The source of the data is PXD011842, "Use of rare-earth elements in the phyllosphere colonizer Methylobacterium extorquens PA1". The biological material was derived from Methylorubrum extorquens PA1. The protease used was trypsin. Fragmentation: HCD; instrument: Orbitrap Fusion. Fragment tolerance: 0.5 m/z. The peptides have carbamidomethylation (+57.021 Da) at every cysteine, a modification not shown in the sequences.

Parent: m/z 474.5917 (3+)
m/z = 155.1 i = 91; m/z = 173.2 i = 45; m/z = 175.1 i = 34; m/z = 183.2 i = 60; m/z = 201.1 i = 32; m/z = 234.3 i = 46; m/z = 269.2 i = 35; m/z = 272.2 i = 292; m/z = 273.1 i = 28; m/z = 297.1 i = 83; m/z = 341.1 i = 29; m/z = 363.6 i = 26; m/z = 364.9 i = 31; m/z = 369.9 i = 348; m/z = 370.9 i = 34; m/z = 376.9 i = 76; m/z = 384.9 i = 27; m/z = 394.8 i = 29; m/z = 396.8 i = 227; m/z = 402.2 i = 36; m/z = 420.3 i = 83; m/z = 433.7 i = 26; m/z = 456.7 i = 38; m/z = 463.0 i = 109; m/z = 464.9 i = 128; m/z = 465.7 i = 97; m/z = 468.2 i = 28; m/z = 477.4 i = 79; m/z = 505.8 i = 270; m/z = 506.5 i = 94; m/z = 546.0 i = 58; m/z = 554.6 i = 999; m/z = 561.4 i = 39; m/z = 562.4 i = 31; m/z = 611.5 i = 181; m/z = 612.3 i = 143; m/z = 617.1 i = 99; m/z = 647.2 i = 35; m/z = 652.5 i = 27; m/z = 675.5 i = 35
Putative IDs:
1. EANPGNARPLVQR (high)
Mods: none
Formula: C59H100N22O19
Calculated monoisotopic mass: 1420.7535 Da
Explained intensity: 58%
Bonds covered: 8 of 12
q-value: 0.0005
Precursor neutral mass: 1420.753 Da
Residues whose order the peaks leave open: E1-A2, R8-L10, V11-Q12
Assignments:
mz,ion
175.1,y1
402.2,y3
384.9,y6^2
420.3,y7^2
477.4,y8^2
505.8,y9^2
554.6,y10^2
369.9,y10^3
611.5,y11^2
201.1,b2
297.1,b3-H2O
396.8,b8-H2O^2
173.2,a2